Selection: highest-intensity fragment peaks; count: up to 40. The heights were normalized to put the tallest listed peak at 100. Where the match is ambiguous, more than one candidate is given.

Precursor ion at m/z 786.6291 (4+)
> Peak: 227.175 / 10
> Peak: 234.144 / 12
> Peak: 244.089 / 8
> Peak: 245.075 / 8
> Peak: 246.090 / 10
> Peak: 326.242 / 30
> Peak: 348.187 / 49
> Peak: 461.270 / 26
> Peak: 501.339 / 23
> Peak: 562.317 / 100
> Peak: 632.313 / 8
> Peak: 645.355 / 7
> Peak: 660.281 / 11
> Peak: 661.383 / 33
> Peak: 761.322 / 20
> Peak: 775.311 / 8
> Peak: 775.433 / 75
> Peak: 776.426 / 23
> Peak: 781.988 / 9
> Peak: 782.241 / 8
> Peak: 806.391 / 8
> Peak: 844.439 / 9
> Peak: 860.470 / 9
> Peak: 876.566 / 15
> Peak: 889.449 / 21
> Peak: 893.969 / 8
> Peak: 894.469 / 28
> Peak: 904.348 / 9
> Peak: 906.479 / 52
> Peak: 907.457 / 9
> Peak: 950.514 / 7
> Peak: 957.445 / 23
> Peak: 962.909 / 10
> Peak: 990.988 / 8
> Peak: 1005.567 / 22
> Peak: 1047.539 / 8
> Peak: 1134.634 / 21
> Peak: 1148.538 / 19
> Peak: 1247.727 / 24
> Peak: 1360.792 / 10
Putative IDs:
#1 TTQDDVDEFISC(cam)LRDEITVMNVTINSK [90%]
Formula: C131H215N35O50S2
Calculated monoisotopic mass: 3142.4798 Da
Matched intensity: 54%
Bonds covered: 11 of 26
Order not shown by the fragments: T1-V6, F9-E16, I17-V19, S26-K27
Marked peaks: {"234.144": "y2", "348.187": "y3", "461.270": "y4", "562.317": "y5", "661.383": "y6", "775.433": "y7", "906.479": "y8", "660.281": "b6", "775.311": "b7", "904.348": "b8", "962.909": "b16^2", "889.449": "y8-17", "244.089": "int QD", "245.075": "int DE", "246.090": "int MN"}
Probably co-isolated: VLLLEEYLVLLQK/2 at m/z 786.98, with b3 326.242, y4 501.339, b7 860.470, y9 1134.634, y10 1247.727

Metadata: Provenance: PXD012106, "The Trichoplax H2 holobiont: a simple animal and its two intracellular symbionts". Sample source (organism): Trichoplax sp. H2. Conditions of this sample: material: whole animals. Enzyme used for proteolysis: trypsin. Instrument = Q Exactive; fragmentation = HCD.